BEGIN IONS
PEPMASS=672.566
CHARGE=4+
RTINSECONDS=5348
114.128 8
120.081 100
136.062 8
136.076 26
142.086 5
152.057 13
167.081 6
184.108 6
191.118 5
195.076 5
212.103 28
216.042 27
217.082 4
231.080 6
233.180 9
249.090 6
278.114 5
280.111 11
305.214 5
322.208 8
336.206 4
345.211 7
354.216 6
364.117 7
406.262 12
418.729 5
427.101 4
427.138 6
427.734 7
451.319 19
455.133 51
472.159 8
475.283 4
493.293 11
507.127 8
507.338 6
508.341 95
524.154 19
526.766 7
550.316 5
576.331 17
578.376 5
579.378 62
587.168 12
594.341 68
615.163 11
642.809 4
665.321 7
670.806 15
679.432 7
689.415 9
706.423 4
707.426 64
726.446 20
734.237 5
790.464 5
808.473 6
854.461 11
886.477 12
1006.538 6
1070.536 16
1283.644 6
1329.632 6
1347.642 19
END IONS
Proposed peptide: [+304.2071]-TSTIM[+15.9949]TDYNPNY[+79.9663]C[+57.0215]FAGK[+304.2071]
Assignment confidence: 98%
Other contenders: -
Bonds covered: 12 of 16; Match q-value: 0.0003; Precursor neutral mass: 2686.235 Da; Stretches of unproven order: T6-D7, Y8-N9, P10-Y12
Assigned peaks:
y1: 451.319
y2: 508.341
y3: 579.378
y4: 726.446
y5: 886.477
y8^2: 670.806
b1: 406.262
b2: 493.293
b3: 594.341
b4: 707.426
b5: 854.461
b7: 1070.536
b9: 1347.642
b2-H2O: 475.283
b3-H2O: 576.331
b4-H2O: 689.415
b5-CH4SO: 790.464
b7-CH4SO: 1006.538
b9-CH4SO: 1283.644
b9-H2O: 1329.632
a4: 679.432
int. NP-CO: 184.108
int. NP: 212.103
int. TD: 217.082
int. M[+15.9949]T-H2O: 231.080
int. M[+15.9949]T: 249.090
int. YN: 278.114
int. M[+15.9949]TD: 364.117
int. PNY[+79.9663]: 455.133
int. PNY[+79.9663]C[+57.0215]: 615.163
immonium F: 120.081
immonium Y: 136.076
immonium Y(ph): 216.042
intact tag: 305.214

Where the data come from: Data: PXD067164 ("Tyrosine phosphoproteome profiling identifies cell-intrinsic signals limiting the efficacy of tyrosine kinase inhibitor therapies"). The biological material was derived from Homo sapiens. Recorded for this sample: material: cultured cancer cells; medium: RPMI-1640 with 10% FBS; extract: phosphotyrosine peptide immunoprecipitation then Fe-NTA enrichment. Cleaved with trypsin. How were the spectra acquired? On Orbitrap Exploris 480, using HCD.